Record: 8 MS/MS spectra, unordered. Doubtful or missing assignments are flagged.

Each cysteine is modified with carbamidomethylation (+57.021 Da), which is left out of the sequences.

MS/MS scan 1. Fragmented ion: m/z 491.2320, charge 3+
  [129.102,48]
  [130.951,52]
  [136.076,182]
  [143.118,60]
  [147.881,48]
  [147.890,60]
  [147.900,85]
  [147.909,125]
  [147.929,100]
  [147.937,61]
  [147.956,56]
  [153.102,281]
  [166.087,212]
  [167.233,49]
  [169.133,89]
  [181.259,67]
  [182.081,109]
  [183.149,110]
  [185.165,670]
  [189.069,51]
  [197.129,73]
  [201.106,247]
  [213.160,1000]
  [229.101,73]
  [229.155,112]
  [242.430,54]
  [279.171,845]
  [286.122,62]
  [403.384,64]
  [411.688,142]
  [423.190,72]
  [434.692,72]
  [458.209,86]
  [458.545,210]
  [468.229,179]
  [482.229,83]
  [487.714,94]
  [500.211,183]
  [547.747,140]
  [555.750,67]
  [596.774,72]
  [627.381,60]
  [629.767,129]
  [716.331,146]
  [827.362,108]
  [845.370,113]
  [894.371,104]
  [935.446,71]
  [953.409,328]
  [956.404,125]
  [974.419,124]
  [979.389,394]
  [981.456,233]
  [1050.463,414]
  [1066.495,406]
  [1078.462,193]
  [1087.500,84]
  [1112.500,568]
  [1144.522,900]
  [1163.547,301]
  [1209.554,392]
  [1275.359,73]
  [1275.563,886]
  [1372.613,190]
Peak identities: [(182.081, "y1 +Y"), (845.370, "y7"), (974.419, "y8 +E"), (1087.500, "y9 +I"), (1144.522, "y10 +G"), (1275.563, "y11 +M"), (1372.613, "y12 +P"), (458.209, "y12^3+"), (197.129, "b2 +VP"), (1078.462, "b10"), (827.362, "y7-H2O"), (956.404, "y8-H2O"), (169.133, "a2"), (1050.463, "a10"), (286.122, "internal-PMG"), (136.076, "imm. Y")]
Ranking:
#1 VPMGIEEQVGVIY and a calcium ion in place of two protons (+37.947 Da), position not fixed by the fragments [90%]

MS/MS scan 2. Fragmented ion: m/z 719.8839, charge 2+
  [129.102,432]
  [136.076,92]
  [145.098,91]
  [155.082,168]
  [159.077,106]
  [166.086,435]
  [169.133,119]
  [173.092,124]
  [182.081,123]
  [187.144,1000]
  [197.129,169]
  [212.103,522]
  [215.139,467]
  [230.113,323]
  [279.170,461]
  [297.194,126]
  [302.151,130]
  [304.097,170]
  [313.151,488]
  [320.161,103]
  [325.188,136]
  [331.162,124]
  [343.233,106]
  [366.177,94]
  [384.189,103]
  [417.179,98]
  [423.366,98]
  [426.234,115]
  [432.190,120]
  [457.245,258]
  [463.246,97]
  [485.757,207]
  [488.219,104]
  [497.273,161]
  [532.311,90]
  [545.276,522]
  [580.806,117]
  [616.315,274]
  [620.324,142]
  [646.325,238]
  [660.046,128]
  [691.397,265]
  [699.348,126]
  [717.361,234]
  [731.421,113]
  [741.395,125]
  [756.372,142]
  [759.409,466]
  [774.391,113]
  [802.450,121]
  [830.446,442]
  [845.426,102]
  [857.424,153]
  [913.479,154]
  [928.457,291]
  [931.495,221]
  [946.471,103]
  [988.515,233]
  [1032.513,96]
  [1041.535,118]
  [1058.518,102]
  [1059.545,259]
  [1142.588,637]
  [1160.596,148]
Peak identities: [(166.086, "y1 +F"), (279.170, "y2 +I"), (215.139, "b2 +TL"), (343.233, "b3 +K"), (646.325, "b6 +DMG"), (759.409, "b7 +I"), (830.446, "b8 +A"), (931.495, "b9 +T"), (988.515, "b10 +G"), (1059.545, "b11 +A"), (1160.596, "b12 +T"), (580.806, "b12^2+"), (197.129, "b2-H2O"), (741.395, "b7-H2O"), (913.479, "b9-H2O"), (457.245, "b9-H2O^2+"), (485.757, "b10-H2O^2+"), (1041.535, "b11-H2O"), (1142.588, "b12-H2O"), (187.144, "a2"), (802.450, "a8"), (145.098, "internal-AT-CO"), (155.082, "internal-AT-H2O"), (159.077, "internal-TG"), (173.092, "internal-AT"), (212.103, "internal-ATG-H2O"), (230.113, "internal-ATG"), (304.097, "internal-DMG"), (331.162, "internal-TGAT"), (417.179, "internal-DMGI"), (432.190, "internal-KDMG")]
Ranking:
#1 TLKDMGIATGATIF [99%]

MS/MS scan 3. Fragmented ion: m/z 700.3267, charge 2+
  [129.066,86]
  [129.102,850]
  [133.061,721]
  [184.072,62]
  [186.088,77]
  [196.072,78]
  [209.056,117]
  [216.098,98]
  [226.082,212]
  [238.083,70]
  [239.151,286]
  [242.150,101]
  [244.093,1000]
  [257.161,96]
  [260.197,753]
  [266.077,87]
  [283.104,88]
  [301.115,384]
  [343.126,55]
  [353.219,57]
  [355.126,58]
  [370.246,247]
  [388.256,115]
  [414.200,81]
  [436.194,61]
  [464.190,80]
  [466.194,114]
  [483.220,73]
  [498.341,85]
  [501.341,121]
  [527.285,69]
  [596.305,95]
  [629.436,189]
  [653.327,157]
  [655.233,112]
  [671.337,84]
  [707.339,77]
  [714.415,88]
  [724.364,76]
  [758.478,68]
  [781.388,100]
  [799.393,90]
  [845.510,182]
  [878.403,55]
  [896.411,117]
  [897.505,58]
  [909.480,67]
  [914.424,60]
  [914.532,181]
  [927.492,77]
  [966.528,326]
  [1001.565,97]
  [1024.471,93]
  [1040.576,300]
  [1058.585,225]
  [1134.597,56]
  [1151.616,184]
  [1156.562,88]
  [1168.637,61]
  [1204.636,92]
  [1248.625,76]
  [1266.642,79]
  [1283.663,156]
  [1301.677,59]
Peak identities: [(260.197, "y2 +KL"), (388.256, "y3 +Q"), (501.341, "y4 +I"), (629.436, "y5 +K"), (758.478, "y6 +E"), (845.510, "y7 +S"), (1156.562, "y10 +GSS(+79.97)"), (244.093, "b2 +DQ"), (301.115, "b3 +G"), (370.246, "y3-H2O"), (914.532, "y8-H3PO4"), (1001.565, "y9-H3PO4"), (1058.585, "y10-H3PO4"), (226.082, "b2-H2O"), (283.104, "b3-H2O"), (914.424, "b9-H3PO4"), (216.098, "a2"), (498.341, "internal-KIQK")]
Ranking:
#1 DQGSS(+79.97)SEKIQKL [80%]
#2 DQGS(+79.97)SSEKIQKL [15%]
The site of the modification is ambiguous.

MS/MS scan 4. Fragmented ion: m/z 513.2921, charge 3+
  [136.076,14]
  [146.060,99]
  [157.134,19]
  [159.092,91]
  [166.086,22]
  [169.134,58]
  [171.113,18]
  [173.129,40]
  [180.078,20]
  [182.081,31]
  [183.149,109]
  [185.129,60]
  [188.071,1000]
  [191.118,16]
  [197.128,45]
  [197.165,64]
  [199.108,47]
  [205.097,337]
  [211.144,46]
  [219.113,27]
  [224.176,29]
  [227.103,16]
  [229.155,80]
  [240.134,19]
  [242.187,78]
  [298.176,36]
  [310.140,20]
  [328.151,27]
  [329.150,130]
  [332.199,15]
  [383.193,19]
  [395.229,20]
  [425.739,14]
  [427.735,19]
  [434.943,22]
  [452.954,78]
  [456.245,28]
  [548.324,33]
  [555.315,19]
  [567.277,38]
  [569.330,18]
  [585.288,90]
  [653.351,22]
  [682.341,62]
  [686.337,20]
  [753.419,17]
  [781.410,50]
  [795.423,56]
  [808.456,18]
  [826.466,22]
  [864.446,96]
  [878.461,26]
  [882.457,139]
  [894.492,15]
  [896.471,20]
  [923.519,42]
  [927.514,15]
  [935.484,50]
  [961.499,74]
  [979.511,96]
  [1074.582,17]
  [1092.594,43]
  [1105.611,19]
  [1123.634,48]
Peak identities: [(205.097, "y1 +W"), (242.187, "b2 +KI"), (569.330, "b5 +PTE"), (826.466, "b7 +KE"), (923.519, "b8 +P"), (1123.634, "b10 +VT"), (224.176, "b2-H2O"), (808.456, "b7-H2O"), (159.092, "imm. W")]
Ranking:
#1 KIPTEKEPVTPIW [99%]

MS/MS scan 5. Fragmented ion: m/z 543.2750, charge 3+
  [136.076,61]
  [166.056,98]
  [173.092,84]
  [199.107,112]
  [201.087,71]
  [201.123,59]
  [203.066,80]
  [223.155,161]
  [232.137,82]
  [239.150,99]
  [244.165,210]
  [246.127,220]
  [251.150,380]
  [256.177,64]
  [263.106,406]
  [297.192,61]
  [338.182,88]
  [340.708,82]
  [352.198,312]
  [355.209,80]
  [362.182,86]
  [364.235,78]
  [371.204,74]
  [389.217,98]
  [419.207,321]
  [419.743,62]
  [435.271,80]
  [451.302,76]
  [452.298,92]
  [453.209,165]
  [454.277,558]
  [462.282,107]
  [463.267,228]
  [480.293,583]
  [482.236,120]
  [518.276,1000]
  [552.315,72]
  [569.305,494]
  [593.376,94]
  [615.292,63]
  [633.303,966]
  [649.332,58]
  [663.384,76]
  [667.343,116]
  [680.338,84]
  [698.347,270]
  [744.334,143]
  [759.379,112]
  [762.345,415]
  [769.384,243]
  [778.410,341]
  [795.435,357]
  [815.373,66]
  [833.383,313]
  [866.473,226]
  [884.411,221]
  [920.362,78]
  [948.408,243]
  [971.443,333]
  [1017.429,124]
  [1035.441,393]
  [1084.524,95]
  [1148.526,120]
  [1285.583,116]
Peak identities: [(263.106, "y2 +PM(+15.99)"), (419.207, "y3 +R"), (518.276, "y4 +V"), (633.303, "y5 +D"), (762.345, "y6 +E"), (833.383, "y7 +A"), (948.408, "y8 +D"), (1035.441, "y9 +S"), (1148.526, "y10 +L"), (1285.583, "y11 +H"), (480.293, "b4"), (593.376, "b5 +L"), (297.192, "b5^2+"), (340.708, "b6^2+ +S"), (795.435, "b7 +D"), (866.473, "b8 +A"), (199.107, "y2-CH4SO"), (355.209, "y3-CH4SO"), (454.277, "y4-CH4SO"), (569.305, "y5-CH4SO"), (615.292, "y5-H2O"), (698.347, "y6-CH4SO"), (744.334, "y6-H2O"), (769.384, "y7-CH4SO"), (815.373, "y7-H2O"), (884.411, "y8-CH4SO"), (971.443, "y9-CH4SO"), (1017.429, "y9-H2O"), (1084.524, "y10-CH4SO"), (462.282, "b4-H2O"), (463.267, "b4-NH3"), (232.137, "b4-NH3^2+"), (663.384, "b6-NH3"), (778.410, "b7-NH3"), (389.217, "b7-H2O^2+"), (452.298, "a4"), (173.092, "internal-AE-CO"), (201.087, "internal-AE"), (201.123, "internal-LS"), (203.066, "internal-SD"), (223.155, "internal-IH-CO"), (251.150, "internal-IH"), (256.177, "internal-VR"), (338.182, "internal-HLS"), (352.198, "internal-TIH"), (364.235, "internal-IHL"), (371.204, "internal-DVR"), (453.209, "internal-HLSD")]
Ranking:
#1 KTIHLSDAEDVRPM(+15.99) [99%]

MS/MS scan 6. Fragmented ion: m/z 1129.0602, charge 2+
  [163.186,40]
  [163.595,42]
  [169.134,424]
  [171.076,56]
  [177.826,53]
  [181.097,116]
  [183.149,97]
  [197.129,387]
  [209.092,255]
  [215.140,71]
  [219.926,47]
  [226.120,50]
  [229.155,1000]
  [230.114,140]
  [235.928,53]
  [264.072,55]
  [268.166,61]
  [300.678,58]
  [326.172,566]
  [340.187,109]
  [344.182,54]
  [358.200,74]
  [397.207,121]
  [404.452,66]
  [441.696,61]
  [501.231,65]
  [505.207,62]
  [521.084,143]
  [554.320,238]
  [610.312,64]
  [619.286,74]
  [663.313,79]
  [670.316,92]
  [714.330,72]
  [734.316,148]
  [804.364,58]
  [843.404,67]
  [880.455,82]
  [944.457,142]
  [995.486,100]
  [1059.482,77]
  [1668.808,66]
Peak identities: [(229.155, "y2 +PL"), (358.200, "y3 +E"), (554.320, "y5 +PV"), (230.114, "b2 +TQ"), (619.286, "b5 +NKM(+15.99)"), (734.316, "b6 +D"), (944.457, "b8 +PI"), (1059.482, "b9 +N(+0.98)"), (340.187, "y3-H2O"), (670.316, "b6-CH4SO"), (880.455, "b8-CH4SO"), (995.486, "b9-CH4SO"), (663.313, "b12-H2O^2+"), (714.330, "b13-NH3^2+"), (843.404, "b16-H2O^2+"), (268.166, "internal-APV"), (326.172, "internal-DPI"), (397.207, "internal-APVE"), (505.207, "internal-NKM(+15.99)D")]
Ranking:
#1 TQNKM(+15.99)DPIN(+0.98)GNLTSTAPVEPL [85%]
#2 TQNKM(+15.99)DPINGNLTSTAPVEPL at M+1 [5%]
The extra dalton could be deamidation or an isotope peak.

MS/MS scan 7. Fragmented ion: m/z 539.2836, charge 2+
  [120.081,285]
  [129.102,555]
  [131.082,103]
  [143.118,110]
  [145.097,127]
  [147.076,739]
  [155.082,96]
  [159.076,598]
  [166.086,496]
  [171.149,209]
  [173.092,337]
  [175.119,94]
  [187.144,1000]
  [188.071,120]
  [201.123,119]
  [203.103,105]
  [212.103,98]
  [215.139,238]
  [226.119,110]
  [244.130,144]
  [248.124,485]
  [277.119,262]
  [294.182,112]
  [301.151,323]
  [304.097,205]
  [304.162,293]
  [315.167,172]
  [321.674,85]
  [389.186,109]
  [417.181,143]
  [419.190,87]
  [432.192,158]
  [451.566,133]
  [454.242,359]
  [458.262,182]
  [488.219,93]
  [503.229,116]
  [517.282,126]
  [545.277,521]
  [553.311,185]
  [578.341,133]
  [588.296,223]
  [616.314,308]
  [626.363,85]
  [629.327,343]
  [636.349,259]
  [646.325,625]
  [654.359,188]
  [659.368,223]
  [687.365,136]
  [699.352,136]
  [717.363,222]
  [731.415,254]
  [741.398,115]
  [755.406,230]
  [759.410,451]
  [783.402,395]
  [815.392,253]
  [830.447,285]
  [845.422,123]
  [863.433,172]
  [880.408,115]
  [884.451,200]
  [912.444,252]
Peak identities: [(147.076, "y2 +GA"), (248.124, "y3 +T"), (863.433, "y9"), (215.139, "b2 +TL"), (458.262, "b4 +KD"), (646.325, "b6 +MG"), (759.410, "b7 +I"), (830.447, "b8 +A"), (301.151, "y4-H2O"), (845.422, "y9-H2O"), (741.398, "b7-H2O"), (187.144, "a2"), (731.415, "a7"), (304.097, "internal-DMG"), (417.181, "internal-DMGI"), (432.192, "internal-KDMG")]
Ranking:
#1 TLKDMGIATGA [90%]

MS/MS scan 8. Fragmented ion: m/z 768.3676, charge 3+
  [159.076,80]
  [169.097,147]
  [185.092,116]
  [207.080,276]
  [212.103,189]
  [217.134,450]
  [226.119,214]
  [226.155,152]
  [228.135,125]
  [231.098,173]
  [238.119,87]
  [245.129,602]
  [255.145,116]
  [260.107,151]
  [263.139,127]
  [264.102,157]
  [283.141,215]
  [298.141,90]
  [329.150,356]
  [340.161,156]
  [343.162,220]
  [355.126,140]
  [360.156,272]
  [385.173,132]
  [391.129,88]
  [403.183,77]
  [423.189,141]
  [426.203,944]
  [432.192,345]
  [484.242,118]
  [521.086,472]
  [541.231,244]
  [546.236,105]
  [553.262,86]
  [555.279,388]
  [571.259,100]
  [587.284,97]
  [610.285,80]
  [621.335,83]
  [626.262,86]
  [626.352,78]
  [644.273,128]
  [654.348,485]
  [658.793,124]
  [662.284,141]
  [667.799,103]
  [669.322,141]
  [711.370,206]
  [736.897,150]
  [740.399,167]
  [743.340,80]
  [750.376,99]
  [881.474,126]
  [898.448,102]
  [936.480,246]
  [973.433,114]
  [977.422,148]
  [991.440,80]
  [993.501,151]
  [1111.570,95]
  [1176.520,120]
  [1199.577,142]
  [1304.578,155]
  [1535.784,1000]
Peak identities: [(207.080, "y2 +GM"), (264.102, "y3 +G"), (432.192, "y5 +PA"), (546.236, "y7 +GG"), (1199.577, "y13"), (403.183, "b4"), (662.284, "b6 +CV"), (991.440, "b9 +VTE"), (385.173, "b4-H2O"), (644.273, "b6-H2O"), (743.340, "b7-H2O"), (973.433, "b9-H2O")]
Ranking:
#1 ATTECVVTEIPKEEAVGGPAGGM [90%]

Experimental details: Species sampled: Caenorhabditis elegans. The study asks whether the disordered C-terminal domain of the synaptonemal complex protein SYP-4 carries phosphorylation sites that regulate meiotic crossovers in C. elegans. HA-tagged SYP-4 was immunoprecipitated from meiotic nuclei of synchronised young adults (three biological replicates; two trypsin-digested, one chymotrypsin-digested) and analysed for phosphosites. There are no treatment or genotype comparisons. Protease used: chymotrypsin.